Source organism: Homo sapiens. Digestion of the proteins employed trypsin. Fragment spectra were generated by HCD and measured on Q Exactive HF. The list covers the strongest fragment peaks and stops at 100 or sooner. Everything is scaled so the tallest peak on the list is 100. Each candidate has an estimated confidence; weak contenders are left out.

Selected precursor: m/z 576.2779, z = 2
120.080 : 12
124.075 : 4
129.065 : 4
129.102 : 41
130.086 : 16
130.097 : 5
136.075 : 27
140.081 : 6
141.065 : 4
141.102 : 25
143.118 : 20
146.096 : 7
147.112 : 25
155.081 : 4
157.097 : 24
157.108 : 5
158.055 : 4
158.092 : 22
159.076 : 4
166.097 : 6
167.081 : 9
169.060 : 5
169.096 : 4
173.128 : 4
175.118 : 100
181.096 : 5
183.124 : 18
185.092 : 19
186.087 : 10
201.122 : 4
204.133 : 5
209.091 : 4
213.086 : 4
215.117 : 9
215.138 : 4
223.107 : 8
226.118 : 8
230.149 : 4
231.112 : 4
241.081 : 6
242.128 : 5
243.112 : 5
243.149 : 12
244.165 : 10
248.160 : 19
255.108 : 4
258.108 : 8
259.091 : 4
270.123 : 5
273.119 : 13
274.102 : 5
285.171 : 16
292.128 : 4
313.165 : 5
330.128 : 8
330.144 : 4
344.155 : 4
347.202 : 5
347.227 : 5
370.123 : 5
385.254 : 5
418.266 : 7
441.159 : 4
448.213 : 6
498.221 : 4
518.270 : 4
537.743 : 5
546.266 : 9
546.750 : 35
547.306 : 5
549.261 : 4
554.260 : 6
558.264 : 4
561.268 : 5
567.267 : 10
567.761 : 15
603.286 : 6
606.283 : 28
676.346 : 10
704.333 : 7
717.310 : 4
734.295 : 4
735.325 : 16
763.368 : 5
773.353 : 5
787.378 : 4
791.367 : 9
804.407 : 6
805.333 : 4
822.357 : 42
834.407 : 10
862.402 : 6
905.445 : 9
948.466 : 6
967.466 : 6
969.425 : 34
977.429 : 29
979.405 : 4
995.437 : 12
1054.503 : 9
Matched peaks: y(1) +R (175.118); y(4) +SAD (448.213); y(5) +T (549.261); y(6) +G (606.283); y(7) +E (735.325); y(8) +S (822.357); y(9) +F (969.425); b(1) +(+26.02)-R (183.124); b(4) +FSE (546.266); b(5) +G (603.286); b(6) +T (704.333); b(7) +S (791.367); b(8) +A (862.402); b(9) +D (977.429); y(1)-18 (157.108); y(1)-17 (158.092); y(2)-17 (273.119); y(3)-17 (344.155); y(7)-18 (717.310); y(8)-17 (805.333); b(2)-17 (313.165); b(7)-18 (773.353); a(4) (518.270); a(7) (763.368); a(8) (834.407); precursor-18(2+) (567.267); precursor-17(2+) (567.761); int SEG (274.102); immonium F (120.080)
Peptide: (+26.02)-RFSEGTSADR
Confidence: 85%
Next best: anything else (confidence 15%)
Monoisotopic mass: 1150.5367 Da
Precursor error: +3.9 ppm
From protein: 26S proteasome regulatory subunit 10B (PSMC6, P62333)
Species: Homo sapiens
Precursor neutral mass: 1150.541 Da
Order taken from the database: none